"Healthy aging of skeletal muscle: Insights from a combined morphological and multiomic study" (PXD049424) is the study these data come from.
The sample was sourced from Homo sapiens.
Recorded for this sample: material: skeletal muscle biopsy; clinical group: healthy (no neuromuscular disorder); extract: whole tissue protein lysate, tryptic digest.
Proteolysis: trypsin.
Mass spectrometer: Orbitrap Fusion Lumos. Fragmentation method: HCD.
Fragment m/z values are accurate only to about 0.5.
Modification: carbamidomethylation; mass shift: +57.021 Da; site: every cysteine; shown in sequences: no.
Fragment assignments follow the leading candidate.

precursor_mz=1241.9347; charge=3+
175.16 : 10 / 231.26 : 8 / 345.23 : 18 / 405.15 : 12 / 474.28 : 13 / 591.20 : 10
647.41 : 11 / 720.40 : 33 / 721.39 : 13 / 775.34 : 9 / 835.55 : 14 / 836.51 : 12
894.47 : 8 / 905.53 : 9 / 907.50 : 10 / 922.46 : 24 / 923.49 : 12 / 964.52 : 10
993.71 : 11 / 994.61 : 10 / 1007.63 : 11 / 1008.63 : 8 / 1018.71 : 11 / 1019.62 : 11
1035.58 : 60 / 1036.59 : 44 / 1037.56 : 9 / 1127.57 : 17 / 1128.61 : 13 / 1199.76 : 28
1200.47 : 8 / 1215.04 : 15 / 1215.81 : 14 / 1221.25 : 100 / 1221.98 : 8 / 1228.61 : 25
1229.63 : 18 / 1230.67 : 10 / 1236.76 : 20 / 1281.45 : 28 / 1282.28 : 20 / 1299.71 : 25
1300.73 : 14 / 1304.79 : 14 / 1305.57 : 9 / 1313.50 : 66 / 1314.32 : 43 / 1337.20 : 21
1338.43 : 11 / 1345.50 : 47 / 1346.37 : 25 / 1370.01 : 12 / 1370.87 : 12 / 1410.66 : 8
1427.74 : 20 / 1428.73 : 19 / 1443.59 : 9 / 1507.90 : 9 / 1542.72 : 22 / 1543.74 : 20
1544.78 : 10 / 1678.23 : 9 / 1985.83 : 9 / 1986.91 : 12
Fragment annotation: y1 = 175.16; y3 = 345.23; y4 = 474.28; y6 = 720.40; y7 = 835.55; y8 = 964.52; y9 = 1127.57; y10 = 1228.61; y11 = 1299.71; y12 = 1427.74; y13 = 1542.72; y17 = 1985.83; y17^2 = 993.71; y23^2 = 1345.50; b5 = 647.41; b6 = 775.34; b7 = 922.46; b8 = 1035.58; y12-NH3 = 1410.66; b17-H2O^2 = 1018.71; a7 = 894.47; y6 M+1 = 721.39; b7 M+1 = 923.49; b8 M+1 = 1036.59; y9 M+1 = 1128.61; y10 M+1 = 1229.63; y11 M+1 = 1300.73; y12 M+1 = 1428.73; y13 M+1 = 1543.74; y17 M+1 = 1986.91
ID: KIEFEQFLPM(+15.99)M(+15.99)QAISNNKDQATYEDFVEGLR
Match probability: 98%
Monoisotopic mass: 3722.7596 Da
Cleavages seen: 16 of 30
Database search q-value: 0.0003
Protein: Myosin light chain 1/3, skeletal muscle isoform (MYL1, P05976)
Taxon: Homo sapiens
Neutral mass: 3722.782 Da
Order taken from the database: K1-E5, P9-I14, S15-K18, F26-V27, G29-L30